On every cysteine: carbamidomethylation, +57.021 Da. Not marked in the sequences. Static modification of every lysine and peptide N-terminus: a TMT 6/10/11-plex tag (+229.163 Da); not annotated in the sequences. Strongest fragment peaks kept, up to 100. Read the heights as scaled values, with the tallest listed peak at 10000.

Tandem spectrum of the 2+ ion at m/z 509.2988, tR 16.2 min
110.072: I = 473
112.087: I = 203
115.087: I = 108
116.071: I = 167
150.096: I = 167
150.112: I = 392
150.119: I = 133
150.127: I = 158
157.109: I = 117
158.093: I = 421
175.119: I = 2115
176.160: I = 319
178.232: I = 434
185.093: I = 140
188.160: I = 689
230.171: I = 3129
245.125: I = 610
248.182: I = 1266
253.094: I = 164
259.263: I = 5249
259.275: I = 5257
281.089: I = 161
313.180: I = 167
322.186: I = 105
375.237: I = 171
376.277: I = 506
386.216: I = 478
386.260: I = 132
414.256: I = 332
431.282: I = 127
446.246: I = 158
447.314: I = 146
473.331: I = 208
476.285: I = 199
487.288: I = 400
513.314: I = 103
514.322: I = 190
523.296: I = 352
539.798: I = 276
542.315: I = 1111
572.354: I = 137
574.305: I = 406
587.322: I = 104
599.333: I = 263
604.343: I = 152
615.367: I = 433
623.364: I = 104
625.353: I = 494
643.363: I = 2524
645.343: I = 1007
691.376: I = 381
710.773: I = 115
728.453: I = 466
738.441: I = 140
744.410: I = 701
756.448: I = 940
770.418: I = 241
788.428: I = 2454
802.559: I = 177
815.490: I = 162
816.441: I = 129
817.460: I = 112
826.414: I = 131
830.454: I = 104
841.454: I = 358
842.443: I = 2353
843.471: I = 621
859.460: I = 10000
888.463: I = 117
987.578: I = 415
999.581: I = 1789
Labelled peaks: 175.119 is y1 +R | 572.354 is y5 | 446.246 is b2 +SE | 574.305 is b3 +Q | 645.343 is b4 +A | 744.410 is b5 +V | 157.109 is y1-H2O | 158.093 is y1-NH3 | 112.087 is imm. R-NH3 | 230.171 is whole tag
Possible sequences:
1) SEQAVVR 0.90
Elemental formula: C40[13C]4H77N12[15N]O14
Monoisotopic mass: 1016.5817 Da
Precursor error: +1.3 ppm
Share of listed intensity explained: 15%
Bond coverage: 5 of 6
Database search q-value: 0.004
Species: Bacillus subtilis
Stretches of unproven order: S1-E2

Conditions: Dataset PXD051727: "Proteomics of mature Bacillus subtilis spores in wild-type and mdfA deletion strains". The origin of the sample is Bacillus subtilis PY79. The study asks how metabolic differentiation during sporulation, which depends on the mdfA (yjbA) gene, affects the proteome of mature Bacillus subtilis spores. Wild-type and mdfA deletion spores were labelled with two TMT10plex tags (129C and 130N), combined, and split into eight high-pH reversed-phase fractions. Sample conditions: strain: PY79; material: mature spores; extract: high pH reversed-phase peptide fraction; fraction: 4. The peptides result from digestion with trypsin. The mass spectrometer was Orbitrap Fusion.